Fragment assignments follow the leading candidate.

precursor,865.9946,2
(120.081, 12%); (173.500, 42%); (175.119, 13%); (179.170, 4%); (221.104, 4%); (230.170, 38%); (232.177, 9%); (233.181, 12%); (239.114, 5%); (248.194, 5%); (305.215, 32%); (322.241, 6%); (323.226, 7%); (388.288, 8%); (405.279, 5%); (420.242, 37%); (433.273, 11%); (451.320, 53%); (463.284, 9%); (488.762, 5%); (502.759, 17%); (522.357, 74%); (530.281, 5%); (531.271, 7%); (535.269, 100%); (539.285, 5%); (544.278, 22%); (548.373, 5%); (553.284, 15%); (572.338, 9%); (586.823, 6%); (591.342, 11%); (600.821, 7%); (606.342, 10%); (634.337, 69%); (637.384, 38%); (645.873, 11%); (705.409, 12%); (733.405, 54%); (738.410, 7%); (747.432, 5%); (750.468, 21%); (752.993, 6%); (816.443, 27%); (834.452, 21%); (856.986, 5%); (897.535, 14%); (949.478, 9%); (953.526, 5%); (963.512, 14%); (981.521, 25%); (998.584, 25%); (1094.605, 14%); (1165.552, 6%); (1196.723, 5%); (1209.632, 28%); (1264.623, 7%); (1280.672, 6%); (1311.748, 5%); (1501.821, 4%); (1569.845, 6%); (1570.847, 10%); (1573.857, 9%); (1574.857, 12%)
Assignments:
- y1, 451.320
- y2, 522.357
- y3, 637.384
- y4, 750.468
- y5, 897.535
- y6, 998.584
- y8, 1196.723
- y9, 1311.748
- b1, 420.242
- b2, 535.269
- b3, 634.337
- b4, 733.405
- b5, 834.452
- b6, 981.521
- b7, 1094.605
- b8, 1209.632
- b9, 1280.672
- b5-H2O, 816.443
- b6-H2O, 963.512
- a3, 606.342
- a4, 705.409
- a6, 953.526
- p-H2O++, 856.986
- F immonium, 120.081
- tag ion, 305.215
Best match: [+304.2071]-DDVVTFIDAK[+304.2071]
Posterior probability: 99%
Formula: C66[13C]14H129N13[15N]4O24; Calculated monoisotopic mass: 1729.9747 Da; Backbone bonds with an ion: 9 of 9; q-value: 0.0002; From protein: THO complex subunit 3 (Thoc3, A0ABZ3NNN9); Location: 208-217; Protein's organism: Rattus norvegicus; Order not shown by the fragments: none
Apparently also in the isolation window: [+304.2071]-SAQFEHTLLVTDTGC[+57.0215]EILTR (3+), giving y1 175.119, b2 463.284, b3 591.342, b4 738.410, y8 949.478, y10 1165.552, y11 1264.623

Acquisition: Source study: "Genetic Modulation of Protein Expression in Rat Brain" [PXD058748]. Taxon: Rattus norvegicus. The sample: material: whole brain. The proteins had been digested by trypsin. The instrument in this experiment was Orbitrap Fusion; ions were fragmented by HCD.